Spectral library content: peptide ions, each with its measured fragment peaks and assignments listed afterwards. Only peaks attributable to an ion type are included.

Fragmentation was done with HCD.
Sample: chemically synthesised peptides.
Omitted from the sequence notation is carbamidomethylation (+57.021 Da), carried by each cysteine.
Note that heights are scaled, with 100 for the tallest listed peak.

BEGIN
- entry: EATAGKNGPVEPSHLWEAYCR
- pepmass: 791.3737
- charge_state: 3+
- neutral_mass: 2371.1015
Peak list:
  102.054 <17> a1
  110.071 <81> immonium H
  133.042 <16> immonium C(cam)
  136.076 <28> immonium Y
  155.082 <31> internal-GP
  157.096 <11> internal-PS-CO
  169.133 <24> internal-PV-CO
  173.092 <39> a2
  175.119 <35> y1
  183.076 <20> b2-H2O
  185.092 <12> internal-PS
  186.123 <23> internal-GK
  197.129 <27> internal-PV
  199.107 <11> internal-EP-CO
  201.086 <33> b2
  223.154 <11> internal-HL-CO
  227.103 <20> internal-EP
  251.152 <13> internal-HL
  284.123 <33> b3-H2O
  302.134 <12> b3
  318.123 <15> y2-NH3
  326.173 <12> internal-PVE
  355.160 <11> b4-H2O
  567.760 <13> y8++
  569.252 <42> y4
  659.809 <18> y10++
  679.340 <10> b14-H2O++
  698.293 <32> y5
  715.318 <12> y11-H2O++
  884.372 <100> y6
  997.456 <64> y7
  1134.506 <20> y8
  1221.554 <17> y9
  1318.593 <56> y10
END
Confidence in the match: very strong, 99%

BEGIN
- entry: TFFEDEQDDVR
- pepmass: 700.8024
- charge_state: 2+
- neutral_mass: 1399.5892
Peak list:
  120.081 <7> immonium F
  175.119 <10> y1
  221.129 <72> a2
  244.093 <3> internal-QD
  249.123 <78> b2
  274.187 <20> y2
  277.119 <12> internal-FE
  389.215 <5> y3
  392.145 <4> internal-FED
  396.192 <19> b3
  497.239 <4> a4
  504.242 <10> y4
  507.224 <2> b4-H2O
  521.187 <1> internal-FEDE
  525.234 <12> b4
  567.739 <5> y9-H2O++
  568.233 <4> y9-NH3++
  576.744 <82> y9++
  615.278 <1> y5-NH3
  622.248 <3> b5-H2O
  632.300 <15> y5
  640.261 <6> b5
  650.280 <9> y10++
  691.793 <14> parent-H2O++
  692.292 <18> parent-NH3++
  751.295 <3> b6-H2O
  761.343 <16> y6
  769.301 <3> b6
  876.370 <48> y7
  897.358 <3> b7
  987.396 <3> y8-H2O
  1005.413 <46> y8
  1127.417 <6> b9
  1152.482 <100> y9
  1226.486 <1> b10
END
Confidence in the match: very strong, 99%

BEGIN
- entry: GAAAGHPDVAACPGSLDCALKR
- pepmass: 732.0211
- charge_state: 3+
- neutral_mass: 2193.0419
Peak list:
  110.071 <5> immonium H
  129.066 <5> b2
  133.043 <52> immonium C(cam)
  155.082 <13> internal-PG
  175.119 <15> y1
  200.103 <10> b3
  213.087 <5> internal-PD
  214.118 <4> internal-AAA
  224.102 <5> internal-PGS-H2O
  232.075 <4> internal-AC
  242.113 <10> internal-PGS
  303.213 <6> y2
  312.155 <7> internal-PDV
  315.112 <4> internal-CPG
  324.187 <7> y5++
  383.195 <5> internal-PDVA
  416.298 <5> y3
  424.206 <12> b10++
  437.225 <22> a6
  447.211 <4> b6-H2O
  454.229 <5> internal-PDVAA
  459.725 <8> b11++
  465.220 <39> b6
  470.224 <9> internal-PGSLD
  481.760 <9> y8++
  487.332 <7> y4
  510.271 <6> y9++
  539.738 <4> b12++
  549.790 <10> y10-H2O++
  558.795 <87> y10++
  614.262 <5> internal-PDVAAC
  629.806 <4> y11-H2O++
  630.303 <8> y11-NH3++
  638.811 <15> y11++
  647.366 <32> y5
  677.301 <6> b8
  762.394 <37> y6
  776.368 <19> b9
  847.404 <38> b10
  865.421 <17> y16++
  875.478 <19> y7
  918.443 <74> b11
  962.509 <22> y8
  1019.531 <27> y9
  1050.477 <8> a12
  1078.474 <34> b12
  1098.572 <6> y10-H2O
  1116.583 <100> y10
  1276.610 <6> y11
END
Confidence in the match: very strong, 99%

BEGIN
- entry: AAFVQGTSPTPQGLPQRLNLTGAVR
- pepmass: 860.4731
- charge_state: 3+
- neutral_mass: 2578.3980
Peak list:
  115.087 <7> a2
  120.081 <100> immonium F
  143.081 <7> b2
  158.092 <4> y1-NH3
  171.112 <9> internal-GL
  175.119 <37> y1
  181.097 <3> internal-PT-H2O
  186.086 <5> internal-QG
  191.117 <3> internal-AF-CO
  198.125 <3> internal-PQ-CO
  199.107 <7> internal-PT
  219.113 <4> internal-AF
  219.149 <20> internal-FV-CO
  226.118 <11> internal-PQ
  228.134 <8> internal-VQ
  247.144 <5> internal-FV
  257.161 <3> y2-NH3
  269.124 <5> internal-QGT-H2O
  283.140 <13> internal-PQG
  287.136 <3> internal-QGT
  290.150 <39> b3
  361.223 <7> a4
  385.218 <3> y4-NH3
  389.218 <4> b4
  396.224 <8> internal-PQGL
  402.246 <4> y4
  503.289 <4> y5
  612.861 <9> y11++
  697.916 <5> y13++
  713.395 <3> y7-NH3
  730.424 <5> y7
  801.956 <6> y15-NH3++
  810.471 <23> y15++
  843.509 <7> y8
  900.514 <3> y17-H2O++
  909.520 <28> y17++
  953.038 <15> y18++
  1003.558 <7> y19++
  1023.075 <4> y20-H2O++
  1023.564 <6> y20-NH3++
  1032.070 <29> y20++
  1087.590 <15> y21-NH3++
  1096.105 <14> y21++
  1145.635 <3> y22++
  1207.693 <26> y11-NH3
  1377.808 <7> y13-NH3
  1602.907 <7> y15-NH3
END
Confidence in the match: very strong, 99%

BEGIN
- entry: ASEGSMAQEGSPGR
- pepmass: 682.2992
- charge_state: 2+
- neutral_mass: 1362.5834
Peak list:
  102.054 <6> immonium E
  159.076 <17> b2
  329.192 <100> y3
  432.172 <18> b5
  473.246 <74> y5
  545.201 <20> b6-H2O
  563.212 <18> b6
  602.289 <42> y6
  634.253 <21> b7
  638.271 <17> y13-NH3++
  673.294 <24> parent-H2O++
  673.792 <40> parent-H2O++ 13C
  730.344 <78> y7
  744.303 <20> b8-H2O
  801.385 <67> y8
  932.420 <31> y9
  1019.453 <25> y10
  1076.479 <49> y11
END
Confidence in the match: very strong, 99%